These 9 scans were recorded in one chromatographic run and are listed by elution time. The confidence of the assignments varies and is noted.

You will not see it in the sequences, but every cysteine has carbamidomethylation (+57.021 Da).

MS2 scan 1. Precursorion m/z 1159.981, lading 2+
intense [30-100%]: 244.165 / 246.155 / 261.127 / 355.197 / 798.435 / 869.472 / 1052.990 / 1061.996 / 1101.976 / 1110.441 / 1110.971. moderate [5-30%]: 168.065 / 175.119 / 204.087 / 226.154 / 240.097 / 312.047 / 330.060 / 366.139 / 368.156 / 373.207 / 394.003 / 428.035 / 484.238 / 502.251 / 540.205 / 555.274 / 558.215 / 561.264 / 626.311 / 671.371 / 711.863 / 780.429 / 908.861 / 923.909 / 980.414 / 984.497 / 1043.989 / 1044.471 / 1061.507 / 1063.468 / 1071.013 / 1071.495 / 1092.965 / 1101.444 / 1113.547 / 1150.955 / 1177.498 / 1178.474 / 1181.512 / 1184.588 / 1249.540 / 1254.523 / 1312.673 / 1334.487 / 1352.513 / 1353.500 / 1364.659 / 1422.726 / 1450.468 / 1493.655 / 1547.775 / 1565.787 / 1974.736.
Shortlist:
1) ASTDNS[Phospho]PS[Phospho]SKAEDAPAKEEPK	0.35
2) ASTDNS[Phospho]PSS[Phospho]KAEDAPAKEEPK	0.35
3) AS[Phospho]TDNSPS[Phospho]SKAEDAPAKEEPK	0.05
The site of the modification is ambiguous.
Observed mass: 2317.947 Da
Fragment ions (top candidate):
- 226.154: y2-H2O
- 244.165: y2
- 355.197: y3-H2O
- 373.207: y3
- 484.238: y4-H2O
- 502.251: y4
- 555.274: int(PAKEE)
- 558.215: b6-H3PO4
- 780.429: y7-H2O
- 798.435: y7
- 869.472: y8
- 923.909: y17-H3PO4 2+
- 984.497: y9
- 1110.971: precursor-H3PO4 2+
- 1113.547: y10
- 1150.955: precursor-H2O 2+
- 1184.588: y11
- 1312.673: y12
- 1352.513: b13-H3PO4
- 1450.468: b13
- 1565.787: y15-H3PO4

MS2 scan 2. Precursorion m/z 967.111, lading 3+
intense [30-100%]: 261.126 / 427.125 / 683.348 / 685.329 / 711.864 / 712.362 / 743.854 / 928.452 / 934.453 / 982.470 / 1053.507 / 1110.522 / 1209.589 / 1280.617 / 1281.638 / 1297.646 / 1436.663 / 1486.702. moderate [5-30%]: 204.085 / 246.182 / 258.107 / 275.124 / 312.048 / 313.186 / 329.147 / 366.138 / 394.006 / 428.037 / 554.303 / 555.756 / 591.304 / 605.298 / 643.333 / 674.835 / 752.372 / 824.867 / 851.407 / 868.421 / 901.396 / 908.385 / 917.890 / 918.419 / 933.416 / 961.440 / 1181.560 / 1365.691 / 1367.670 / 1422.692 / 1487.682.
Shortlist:
1) GEAAAERPGEAAVASS[Phospho]PSKANGQENGHVK	0.75
2) GEAAAERPGEAAVAS[Phospho]SPSKANGQENGHVK	0.10
The site of the modification is ambiguous.
Observed mass: 2898.311 Da
Fragment ions (top candidate):
- 246.182: y2
- 258.107: b3
- 313.186: int(PSK)
- 329.147: b4
- 554.303: y5
- 555.756: b12 2+
- 591.304: y11 2+
- 605.298: b13 2+
- 674.835: y13-NH3 2+
- 683.348: y6
- 685.329: b7
- 851.407: y8-NH3
- 868.421: y8
- 934.453: precursor-H3PO4 3+
- 961.440: precursor-NH3 3+
- 982.470: y9
- 1053.507: y10
- 1110.522: b12
- 1181.560: b25-H3PO4 2+
- 1209.589: b13
- 1280.617: b14
- 1365.691: y13
- 1367.670: b15
- 1436.663: b16-H3PO4

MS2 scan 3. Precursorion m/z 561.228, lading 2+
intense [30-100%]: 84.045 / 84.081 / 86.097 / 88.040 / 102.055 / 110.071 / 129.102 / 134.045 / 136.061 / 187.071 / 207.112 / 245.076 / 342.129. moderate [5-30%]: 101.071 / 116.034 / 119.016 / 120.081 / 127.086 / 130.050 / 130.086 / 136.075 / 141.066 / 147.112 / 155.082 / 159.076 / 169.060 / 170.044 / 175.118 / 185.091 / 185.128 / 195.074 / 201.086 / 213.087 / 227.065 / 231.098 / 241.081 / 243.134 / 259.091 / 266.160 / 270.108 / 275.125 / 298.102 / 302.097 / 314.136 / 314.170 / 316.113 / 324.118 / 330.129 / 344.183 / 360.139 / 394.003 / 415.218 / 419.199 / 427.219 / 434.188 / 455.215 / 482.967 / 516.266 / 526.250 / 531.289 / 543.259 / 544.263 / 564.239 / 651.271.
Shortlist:
1) ETELAEEGED	0.90
PTMs: none
Monoisotopic mass: 1120.4408 Da
Matched intensity: 47%
Observed mass: 1120.441 Da
Fragment ions:
- 84.045: imm E-H2O
- 86.097: imm L/I
- 88.040: imm D
- 102.055: a1
- 116.034: y1-H2O
- 134.045: y1
- 213.087: b2-H2O
- 231.098: b2
- 245.076: y2-H2O
- 298.102: int(EEG-H2O)
- 302.097: y3-H2O
- 314.170: int(ELA)
- 316.113: int(EEG)
- 330.129: int(AEE)
- 342.129: b3-H2O
- 344.183: int(TEL)
- 360.139: b3
- 415.218: int(TELA)
- 455.215: b4-H2O
- 516.266: a5
- 526.250: b5-H2O
- 544.263: b5

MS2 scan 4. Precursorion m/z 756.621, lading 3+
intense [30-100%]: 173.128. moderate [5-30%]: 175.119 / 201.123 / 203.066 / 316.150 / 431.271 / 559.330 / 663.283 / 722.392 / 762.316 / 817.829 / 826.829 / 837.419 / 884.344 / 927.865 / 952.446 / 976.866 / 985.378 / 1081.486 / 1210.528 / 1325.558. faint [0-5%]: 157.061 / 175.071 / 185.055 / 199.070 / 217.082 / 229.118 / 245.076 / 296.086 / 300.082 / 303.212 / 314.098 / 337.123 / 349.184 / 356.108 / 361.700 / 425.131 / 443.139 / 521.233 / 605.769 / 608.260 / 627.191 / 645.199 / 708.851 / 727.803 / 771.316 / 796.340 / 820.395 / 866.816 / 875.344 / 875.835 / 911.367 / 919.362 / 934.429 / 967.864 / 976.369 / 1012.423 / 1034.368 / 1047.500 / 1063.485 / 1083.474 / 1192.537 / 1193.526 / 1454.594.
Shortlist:
1) SLDSDES[Phospho]EDEEDDYQQKR	0.98
PTMs: phosphorylation on S7
Monoisotopic mass: 2266.8387 Da
Matched intensity: 76%
Observed mass: 2266.841 Da
Fragment ions:
- 173.128: a2
- 175.071: int(DS-CO)
- 175.119: y1
- 185.055: int(DS-H2O)
- 201.123: b2
- 203.066: int(DS)
- 217.082: int(DE-CO)
- 229.118: int(LD)
- 245.076: int(DE)
- 303.212: y2
- 316.150: b3
- 361.700: y5 2+
- 431.271: y3
- 559.330: y4
- 605.769: y9 2+
- 663.283: y10 2+
- 722.392: y5
- 727.803: y11 2+
- 762.316: y12-H3PO4 2+
- 820.395: y6-NH3
- 826.829: y13-H3PO4 2+
- 837.419: y6
- 866.816: y13-H2O 2+
- 884.344: y14-H3PO4 2+
- 927.865: y15-H3PO4 2+
- 934.429: y7-H2O
- 952.446: y7
- 985.378: y16-H3PO4 2+
- 1034.368: y16 2+
- 1063.485: y8-H2O
- 1081.486: y8
- 1210.528: y9
- 1325.558: y10
- 1454.594: y11

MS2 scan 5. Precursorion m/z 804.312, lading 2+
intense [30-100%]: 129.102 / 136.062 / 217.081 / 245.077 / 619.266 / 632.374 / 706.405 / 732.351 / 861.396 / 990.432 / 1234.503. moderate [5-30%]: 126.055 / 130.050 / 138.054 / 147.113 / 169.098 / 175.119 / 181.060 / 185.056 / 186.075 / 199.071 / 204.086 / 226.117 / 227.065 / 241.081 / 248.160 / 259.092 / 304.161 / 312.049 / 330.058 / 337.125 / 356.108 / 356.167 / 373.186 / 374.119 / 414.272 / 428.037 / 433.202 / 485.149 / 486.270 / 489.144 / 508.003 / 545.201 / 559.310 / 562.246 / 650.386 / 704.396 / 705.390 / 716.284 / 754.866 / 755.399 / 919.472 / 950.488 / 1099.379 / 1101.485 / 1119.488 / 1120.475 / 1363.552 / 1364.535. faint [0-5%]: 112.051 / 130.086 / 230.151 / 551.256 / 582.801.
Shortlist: unknown
Observed mass: 1606.609 Da

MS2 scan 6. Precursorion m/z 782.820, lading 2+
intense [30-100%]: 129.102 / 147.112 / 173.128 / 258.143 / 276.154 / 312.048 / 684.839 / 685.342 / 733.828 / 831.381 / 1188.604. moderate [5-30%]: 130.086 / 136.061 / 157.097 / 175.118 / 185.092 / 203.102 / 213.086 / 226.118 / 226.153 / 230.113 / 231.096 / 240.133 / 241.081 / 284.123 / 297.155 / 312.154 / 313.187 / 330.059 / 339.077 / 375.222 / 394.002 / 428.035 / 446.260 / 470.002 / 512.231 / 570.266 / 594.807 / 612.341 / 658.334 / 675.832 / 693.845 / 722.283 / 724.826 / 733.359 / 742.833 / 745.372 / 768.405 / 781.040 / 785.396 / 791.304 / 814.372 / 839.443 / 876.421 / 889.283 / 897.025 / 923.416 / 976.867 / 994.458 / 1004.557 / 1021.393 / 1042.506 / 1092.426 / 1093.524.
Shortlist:
1) RSS[Phospho]S[Phospho]ELSPDAVEK	0.40
2) RS[Phospho]SS[Phospho]ELSPDAVEK	0.35
3) RS[Phospho]S[Phospho]SELSPDAVEK	0.20
The site of the modification is ambiguous.
Observed mass: 1563.625 Da
Fragment ions (top candidate):
- 129.102: y1-H2O
- 130.086: y1-NH3
- 147.112: y1
- 258.143: y2-H2O
- 276.154: y2
- 284.123: int(PDA)
- 375.222: y3
- 446.260: y4
- 512.231: int(PDAVE)
- 658.334: y6
- 722.283: b6-H3PO4
- 733.828: precursor-H3PO4 2+
- 745.372: y7
- 889.283: b7-H2O
- 1021.393: b9-H3PO4
- 1092.426: b10-H3PO4

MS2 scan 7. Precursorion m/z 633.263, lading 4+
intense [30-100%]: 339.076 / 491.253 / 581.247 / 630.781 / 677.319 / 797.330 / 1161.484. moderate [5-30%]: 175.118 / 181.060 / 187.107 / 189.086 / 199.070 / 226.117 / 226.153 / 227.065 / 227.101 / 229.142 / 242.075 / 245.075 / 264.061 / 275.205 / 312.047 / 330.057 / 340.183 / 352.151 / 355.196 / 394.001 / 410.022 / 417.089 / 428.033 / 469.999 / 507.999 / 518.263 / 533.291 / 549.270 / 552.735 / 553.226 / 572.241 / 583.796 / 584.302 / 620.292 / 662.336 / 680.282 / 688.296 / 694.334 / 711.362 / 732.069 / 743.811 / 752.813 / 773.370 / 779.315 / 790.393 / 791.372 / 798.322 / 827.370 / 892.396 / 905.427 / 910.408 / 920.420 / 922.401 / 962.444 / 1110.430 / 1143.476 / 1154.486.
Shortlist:
1) ESEDKPEIEDVGS[Phospho]DEEEEEKK	0.99
PTMs: phosphorylation on S13
Monoisotopic mass: 2529.0167 Da
Matched intensity: 40%
Observed mass: 2529.023 Da
Fragment ions:
- 189.086: a2
- 199.070: b2-H2O
- 275.205: y2
- 340.183: int(PEI)
- 355.196: int(KPE)
- 533.291: y4
- 552.735: y9-H3PO4 2+
- 581.247: y10-H3PO4 2+
- 630.781: y11-H3PO4 2+
- 662.336: y5
- 688.296: y12-H3PO4 2+
- 752.813: y13-H3PO4 2+
- 773.370: y6-H2O
- 791.372: y6
- 797.330: b7-H2O
- 798.322: b7-NH3
- 910.408: b8-H2O
- 920.420: y7
- 922.401: y16-H3PO4 2+
- 1143.476: b20-H3PO4 2+
- 1154.486: b10-H2O
- 1161.484: y10-H3PO4

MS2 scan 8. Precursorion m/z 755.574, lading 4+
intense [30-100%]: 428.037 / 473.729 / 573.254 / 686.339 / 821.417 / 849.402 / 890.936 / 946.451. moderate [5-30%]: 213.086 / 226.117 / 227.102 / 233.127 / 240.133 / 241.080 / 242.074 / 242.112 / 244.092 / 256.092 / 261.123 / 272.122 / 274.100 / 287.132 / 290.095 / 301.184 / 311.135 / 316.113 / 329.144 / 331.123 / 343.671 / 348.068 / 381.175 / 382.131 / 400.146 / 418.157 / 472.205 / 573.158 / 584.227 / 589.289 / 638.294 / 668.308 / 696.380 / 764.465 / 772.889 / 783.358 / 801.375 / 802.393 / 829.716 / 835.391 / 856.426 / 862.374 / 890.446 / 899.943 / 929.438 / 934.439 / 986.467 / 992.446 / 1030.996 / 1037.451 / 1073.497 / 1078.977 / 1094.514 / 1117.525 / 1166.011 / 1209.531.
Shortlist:
1) ASDSGPSSSSSSSSS[Phospho]PPRTPFPYITCHR	0.40
2) ASDSGPSSSSSSS[Phospho]SSPPRTPFPYITCHR	0.15
3) ASDSGPSSSSSSSS[Phospho]SPPRTPFPYITCHR	0.15
4) ASDSGPSSSSSS[Phospho]SSSPPRTPFPYITCHR	0.10
The site of the modification is ambiguous.
Observed mass: 3018.267 Da
Fragment ions (top candidate):
- 233.127: int(PY-CO)
- 242.112: int(SGP)
- 256.092: b3-H2O
- 261.123: int(PY)
- 272.122: int(PSS)
- 274.100: b3
- 287.132: y4 2+
- 290.095: int(SDS)
- 329.144: int(SGPS)
- 343.671: y5 2+
- 400.146: b5-H2O
- 418.157: b5
- 472.205: y3
- 473.729: y7 2+
- 573.254: y4
- 584.227: b7-H2O
- 686.339: y5
- 696.380: int(PPRTPF)
- 772.889: y12 2+
- 821.417: y13 2+
- 849.402: y6
- 946.451: y7
- 986.467: y17-H3PO4 2+
- 1073.497: y19-H3PO4 2+
- 1078.977: y18 2+
- 1166.011: y20 2+
- 1209.531: y21 2+

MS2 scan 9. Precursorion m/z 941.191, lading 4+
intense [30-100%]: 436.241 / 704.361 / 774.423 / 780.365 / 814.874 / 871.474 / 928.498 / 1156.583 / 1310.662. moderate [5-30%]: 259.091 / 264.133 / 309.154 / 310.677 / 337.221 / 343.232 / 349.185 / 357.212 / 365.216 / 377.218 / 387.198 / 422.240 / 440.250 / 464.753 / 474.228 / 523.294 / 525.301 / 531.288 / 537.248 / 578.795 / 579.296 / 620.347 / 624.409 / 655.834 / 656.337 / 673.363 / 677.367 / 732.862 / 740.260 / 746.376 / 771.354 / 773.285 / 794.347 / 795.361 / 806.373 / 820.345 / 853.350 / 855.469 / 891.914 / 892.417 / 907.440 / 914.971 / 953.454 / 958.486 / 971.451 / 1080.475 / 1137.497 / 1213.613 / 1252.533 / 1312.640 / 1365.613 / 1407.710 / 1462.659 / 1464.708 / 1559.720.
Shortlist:
1) EKVVS[Phospho]PPAT[Phospho]PDNPADSPAPGPLGPPGPMGPPGPPGPPR	0.70
2) EKVVS[Phospho]PPATPDNPADS[Phospho]PAPGPLGPPGPMGPPGPPGPPR	0.20
The site of the modification is ambiguous.
Observed mass: 3760.735 Da
Fragment ions (top candidate):
- 309.154: int(GPPG)
- 310.677: y6 2+
- 349.185: int(PPGP)
- 357.212: b3
- 365.216: int(PGPL)
- 422.240: int(PGPLG)
- 436.241: y9 2+
- 464.753: y10 2+
- 523.294: y5
- 525.301: b5-H3PO4
- 537.248: int(PPGPMG)
- 578.795: y12 2+
- 579.296: y12 2+ isotope
- 620.347: y6
- 655.834: y14 2+
- 656.337: y14 2+ isotope
- 677.367: y7
- 704.361: y15 2+
- 732.862: y16 2+
- 774.423: y8
- 871.474: y9
- 914.971: y20 2+
- 928.498: y10
- 971.451: b9-H3PO4
- 1156.583: y12
- 1213.613: y13
- 1310.662: y14
- 1407.710: y15

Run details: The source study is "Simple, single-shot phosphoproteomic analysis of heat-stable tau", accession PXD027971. The study covers Macaca mulatta and Rattus norvegicus. The proteins had been digested by trypsin. Note that the instrument was Q Exactive.